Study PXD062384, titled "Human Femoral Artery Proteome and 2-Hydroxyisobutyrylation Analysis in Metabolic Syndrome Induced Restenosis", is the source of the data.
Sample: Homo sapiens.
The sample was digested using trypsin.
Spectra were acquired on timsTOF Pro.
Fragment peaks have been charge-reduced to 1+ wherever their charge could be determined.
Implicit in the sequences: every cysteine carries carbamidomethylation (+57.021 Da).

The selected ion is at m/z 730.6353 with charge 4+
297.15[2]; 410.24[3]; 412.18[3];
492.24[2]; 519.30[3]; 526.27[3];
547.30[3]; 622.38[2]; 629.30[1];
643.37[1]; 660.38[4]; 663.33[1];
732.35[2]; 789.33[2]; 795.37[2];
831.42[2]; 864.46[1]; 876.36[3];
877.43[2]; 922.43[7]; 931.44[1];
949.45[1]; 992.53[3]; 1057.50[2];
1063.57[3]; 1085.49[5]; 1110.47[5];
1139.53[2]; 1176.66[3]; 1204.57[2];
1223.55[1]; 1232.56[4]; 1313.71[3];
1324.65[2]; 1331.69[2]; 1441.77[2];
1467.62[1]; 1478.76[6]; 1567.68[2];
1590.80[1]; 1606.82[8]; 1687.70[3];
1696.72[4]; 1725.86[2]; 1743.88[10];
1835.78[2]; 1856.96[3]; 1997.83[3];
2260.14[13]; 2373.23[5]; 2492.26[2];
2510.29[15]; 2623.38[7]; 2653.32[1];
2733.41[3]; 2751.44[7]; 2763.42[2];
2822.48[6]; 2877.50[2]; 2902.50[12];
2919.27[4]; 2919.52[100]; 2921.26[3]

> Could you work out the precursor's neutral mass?
Taking the proton mass 1.00728 off the m/z and then multiplying by 4 gives 2918.512 Da.

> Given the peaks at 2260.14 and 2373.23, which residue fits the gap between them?
The interval measures 113.09 and matches leucine or isoleucine (L/I), residue mass 113.08.

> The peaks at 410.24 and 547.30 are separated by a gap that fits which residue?
The two peaks differ by 137.06; this matches histidine (H), residue mass 137.06.

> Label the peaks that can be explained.
297.15 = b3; 410.24 = b4; 519.30 = a5; 547.30 = b5; 622.38 = y5; 660.38 = b6; 831.42 = b22 3+; 992.53 = b9; 1063.57 = b10; 1176.66 = b11; 1313.71 = b12; 1331.69 = y11; 1441.77 = b13; 1478.76 = y12; 1606.82 = y13; 1743.88 = y14; 1856.96 = y15; 2260.14 = y19; 2373.23 = y20; 2492.26 = b22; 2510.29 = y21; 2623.38 = y22; 2751.44 = y23; 2822.48 = y24; 2919.52 = p

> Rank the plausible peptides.
1) PAQLHIGFQALHQFCAQHGRPPRPR: near certain